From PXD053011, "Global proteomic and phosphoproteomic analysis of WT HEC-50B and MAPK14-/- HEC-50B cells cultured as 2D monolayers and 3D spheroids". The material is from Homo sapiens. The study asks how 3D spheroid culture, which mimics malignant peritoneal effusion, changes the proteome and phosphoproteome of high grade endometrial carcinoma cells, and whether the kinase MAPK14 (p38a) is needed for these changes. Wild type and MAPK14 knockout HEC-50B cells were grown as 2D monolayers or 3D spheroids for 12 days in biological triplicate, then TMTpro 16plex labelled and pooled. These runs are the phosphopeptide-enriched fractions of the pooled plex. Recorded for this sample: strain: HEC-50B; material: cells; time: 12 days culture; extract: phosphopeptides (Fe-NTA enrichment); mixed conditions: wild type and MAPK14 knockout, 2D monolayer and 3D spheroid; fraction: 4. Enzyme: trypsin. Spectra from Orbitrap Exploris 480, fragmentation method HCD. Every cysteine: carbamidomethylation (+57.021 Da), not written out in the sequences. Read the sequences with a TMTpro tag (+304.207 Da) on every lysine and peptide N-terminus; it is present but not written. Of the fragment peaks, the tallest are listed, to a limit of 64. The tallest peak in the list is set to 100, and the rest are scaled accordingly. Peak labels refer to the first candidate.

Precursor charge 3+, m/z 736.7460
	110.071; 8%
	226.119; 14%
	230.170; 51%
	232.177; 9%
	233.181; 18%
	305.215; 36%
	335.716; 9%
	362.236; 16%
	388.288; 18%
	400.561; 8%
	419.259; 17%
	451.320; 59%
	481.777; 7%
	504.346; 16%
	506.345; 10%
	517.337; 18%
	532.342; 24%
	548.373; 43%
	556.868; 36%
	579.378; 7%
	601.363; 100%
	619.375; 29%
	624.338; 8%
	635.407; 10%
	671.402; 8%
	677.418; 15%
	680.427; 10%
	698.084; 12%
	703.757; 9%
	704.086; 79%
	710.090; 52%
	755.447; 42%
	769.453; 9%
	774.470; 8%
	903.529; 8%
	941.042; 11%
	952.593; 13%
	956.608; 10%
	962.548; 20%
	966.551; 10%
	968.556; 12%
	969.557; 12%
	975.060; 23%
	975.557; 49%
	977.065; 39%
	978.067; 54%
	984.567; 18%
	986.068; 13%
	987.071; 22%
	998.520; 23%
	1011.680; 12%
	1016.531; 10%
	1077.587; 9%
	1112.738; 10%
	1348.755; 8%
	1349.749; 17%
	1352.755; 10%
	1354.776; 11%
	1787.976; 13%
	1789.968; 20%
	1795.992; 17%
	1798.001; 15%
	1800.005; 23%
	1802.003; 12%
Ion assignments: {"intact tag": 305.215, "b1": 362.236, "b2": 419.259, "y1": 451.320, "a3": 504.346, "y4 2+": 506.345, "b3": 532.342, "y5 2+": 556.868, "b4-H3PO4": 601.363, "y7 2+": 671.402, "precursor-H3PO4 3+": 704.086, "y9 2+": 755.447, "b6-H3PO4": 769.453, "b8-H3PO4": 998.520, "y4": 1011.680, "y5": 1112.738, "y11": 1789.968}
Best candidate: GGLS(ph)PANDTGAKK
Match probability: 99%
Competing matches: -
Theoretical neutral mass: 2207.2133 Da; Intensity explained: 39%; Bonds covered: 8 of 12; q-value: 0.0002